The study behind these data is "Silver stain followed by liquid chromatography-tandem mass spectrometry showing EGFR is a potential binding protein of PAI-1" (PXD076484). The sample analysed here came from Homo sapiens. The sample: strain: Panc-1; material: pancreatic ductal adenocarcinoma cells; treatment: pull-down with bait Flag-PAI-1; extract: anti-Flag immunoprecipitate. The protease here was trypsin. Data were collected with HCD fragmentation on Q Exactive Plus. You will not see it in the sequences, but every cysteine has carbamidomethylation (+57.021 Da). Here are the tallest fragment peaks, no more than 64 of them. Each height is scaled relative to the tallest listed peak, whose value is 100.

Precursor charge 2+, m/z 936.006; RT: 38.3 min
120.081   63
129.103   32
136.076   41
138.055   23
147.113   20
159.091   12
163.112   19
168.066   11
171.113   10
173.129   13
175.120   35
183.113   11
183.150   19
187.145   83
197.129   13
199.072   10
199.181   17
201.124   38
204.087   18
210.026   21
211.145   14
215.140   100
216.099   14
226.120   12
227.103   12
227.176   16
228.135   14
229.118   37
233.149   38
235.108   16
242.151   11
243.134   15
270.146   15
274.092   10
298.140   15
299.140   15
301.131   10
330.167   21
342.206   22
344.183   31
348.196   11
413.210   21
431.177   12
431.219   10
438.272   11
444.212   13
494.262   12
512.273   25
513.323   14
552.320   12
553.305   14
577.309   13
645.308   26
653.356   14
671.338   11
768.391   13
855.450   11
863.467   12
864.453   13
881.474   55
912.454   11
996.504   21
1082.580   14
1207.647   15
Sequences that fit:
1. TLESVDPLGGLNTIDILT | 0.90
Modifications: none | Elemental formula: C82H139N19O30 | Calculated monoisotopic mass: 1869.9935 Da | Share of listed intensity explained: 37% | Cleavages seen: 8 of 17 | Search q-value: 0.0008 | Protein: Dynamin-1-like protein (DNM1L, O00429) | Protein positions: 377-394 | Species: Homo sapiens | Specificity: one end was not made by the enzyme | Order taken from the database: T1-L2, V5-D6, P7-L8, G10-L11, N12-I16, L17-T18
Peaks accounted for: 233.149 (y2+) | 215.140 (b2+) | 344.183 (b3+) | 431.219 (b4+) | 645.308 (b6+) | 855.450 (b8+) | 912.454 (b9+) | 1082.580 (b11+) | 197.129 (b2-H2O+) | 413.210 (b4-H2O+) | 512.273 (b5-H2O+) | 187.145 (a2+) | 228.135 (internal-LGG) | 330.167 (internal-LES) | 342.206 (internal-IDI) | 431.177 (internal-ESVD) | 438.272 (internal-PLGGL) | 444.212 (internal-NTID) | 552.320 (internal-PLGGLN)